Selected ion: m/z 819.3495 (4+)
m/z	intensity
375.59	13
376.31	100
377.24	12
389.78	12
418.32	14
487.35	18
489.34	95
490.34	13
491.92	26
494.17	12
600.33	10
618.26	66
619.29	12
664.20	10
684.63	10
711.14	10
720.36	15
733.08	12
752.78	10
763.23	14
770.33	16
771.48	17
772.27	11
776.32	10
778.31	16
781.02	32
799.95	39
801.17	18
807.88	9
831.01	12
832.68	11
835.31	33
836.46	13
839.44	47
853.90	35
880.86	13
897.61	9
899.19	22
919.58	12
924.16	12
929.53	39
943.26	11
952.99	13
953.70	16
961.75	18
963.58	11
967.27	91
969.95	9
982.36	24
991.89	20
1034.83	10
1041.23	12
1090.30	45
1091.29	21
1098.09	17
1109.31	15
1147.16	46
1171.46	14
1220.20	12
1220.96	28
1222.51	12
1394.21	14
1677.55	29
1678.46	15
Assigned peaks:
376.31 y1 +K(+229.16)
489.34 y2 +L
618.26 y3 +E
778.31 y4 +C(+57.02)
389.78 y4²⁺
835.31 y5 +G
418.32 y5²⁺
982.36 y6 +F
491.92 y6²⁺
1222.51 y18²⁺
853.90 y19³⁺ +D
897.61 y20³⁺ +M
952.99 y21³⁺ +S(+79.97)
831.01 b6
1677.55 b13
839.44 b13²⁺
1090.30 b17²⁺
1147.16 b18²⁺ +L
1220.96 b19²⁺ +F
600.33 y3-H2O
733.08 b6-H3PO4
1041.23 b17-H3PO4²⁺
1098.09 b18-H3PO4²⁺
1171.46 b19-H3PO4²⁺
943.26 b15-NH3²⁺ or b15-H2O²⁺
377.24 y1 M+1
490.34 y2 M+1
619.29 y3 M+1
836.46 y5 M+1
1678.46 b13 M+1
Top hit: (+42.01)-MEDS(+79.97)MDM(+15.99)DMSPLRPQNYLFGC(+57.02)ELK(+229.16)
Assignment confidence: tentative
Alternative assignments: (+42.01)-MEDS(+79.97)MDMDM(+15.99)SPLRPQNYLFGC(+57.02)ELK(+229.16) (tentative); (+42.01)-MEDSMDM(+15.99)DMS(+79.97)PLRPQNYLFGC(+57.02)ELK(+229.16) (speculative)
The site of the modification is ambiguous.
Protein: Nucleophosmin (NPM1, P06748) | Residues: 1-24 | Observed mass: 3273.369 Da

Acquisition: Sampled organism(s): Homo sapiens. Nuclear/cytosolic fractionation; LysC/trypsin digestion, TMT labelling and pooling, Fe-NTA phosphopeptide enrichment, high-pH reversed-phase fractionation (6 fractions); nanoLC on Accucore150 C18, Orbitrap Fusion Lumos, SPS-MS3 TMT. Experimental condition: strain: HEK293T; material: cells; extract: phosphopeptide enrichment (Fe-NTA); fraction: 6. Enzyme: trypsin. Fragmentation: CID; instrument: Orbitrap Fusion Lumos. Fragment tolerance: 0.5 m/z.